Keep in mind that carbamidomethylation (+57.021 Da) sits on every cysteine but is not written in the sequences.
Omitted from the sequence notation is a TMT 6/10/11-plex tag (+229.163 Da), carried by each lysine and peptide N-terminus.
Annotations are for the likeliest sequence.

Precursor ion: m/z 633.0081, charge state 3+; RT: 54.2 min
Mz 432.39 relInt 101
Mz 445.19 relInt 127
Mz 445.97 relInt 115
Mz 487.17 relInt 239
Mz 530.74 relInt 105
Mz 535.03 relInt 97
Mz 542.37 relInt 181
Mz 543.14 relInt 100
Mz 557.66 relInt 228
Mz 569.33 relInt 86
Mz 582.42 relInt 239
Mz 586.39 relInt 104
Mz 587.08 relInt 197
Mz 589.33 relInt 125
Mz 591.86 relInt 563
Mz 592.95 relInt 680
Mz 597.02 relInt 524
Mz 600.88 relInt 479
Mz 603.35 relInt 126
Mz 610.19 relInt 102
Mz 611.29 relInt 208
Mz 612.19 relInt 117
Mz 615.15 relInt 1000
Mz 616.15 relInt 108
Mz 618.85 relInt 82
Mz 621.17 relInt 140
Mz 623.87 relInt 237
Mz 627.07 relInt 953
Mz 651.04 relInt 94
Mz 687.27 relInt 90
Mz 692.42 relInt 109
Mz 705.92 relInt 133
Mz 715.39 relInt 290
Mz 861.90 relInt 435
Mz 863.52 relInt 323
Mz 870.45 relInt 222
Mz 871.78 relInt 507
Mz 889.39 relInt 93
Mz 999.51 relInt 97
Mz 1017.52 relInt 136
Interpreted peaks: b7²⁺ (445.19), b3 (487.17), b9²⁺ (557.66), b4 (586.39), y10²⁺ (591.86), p-H2O³⁺ (627.07), b11²⁺ (692.42), y12²⁺ (705.92), b5 (715.39), b14²⁺ (861.90), b7 (889.39), b8-H2O (999.51), b8 (1017.52)
Assignment: GAEVESSQPLRNPQR
Confidence: almost certain
Chemical formula: C76[13C]4H134N25[15N]O27 | Theoretical neutral mass: 1896.0016 Da | Matched intensity: 35% | Bonds covered: 8 of 14 | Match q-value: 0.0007 | Source protein: Cation-independent mannose-6-phosphate receptor (Igf2r, Q07113) | Residues: 2418-2432 | Organism: Mus musculus | Order not fixed by the main ion series: G1-E3, L10-R11, N12-Q14

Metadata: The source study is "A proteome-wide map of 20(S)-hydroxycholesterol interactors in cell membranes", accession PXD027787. The sample under study is from Mus musculus. The sample: strain: NIH3T3; material: cell lysate; extract: biotinylated 20(S)-hydroxycholesterol probe pulldown; method: TMT6plex labelling, real-time search. enzyme=trypsin. Note that fragmentation was by CID. Fragment m/z values are accurate only to about 0.5.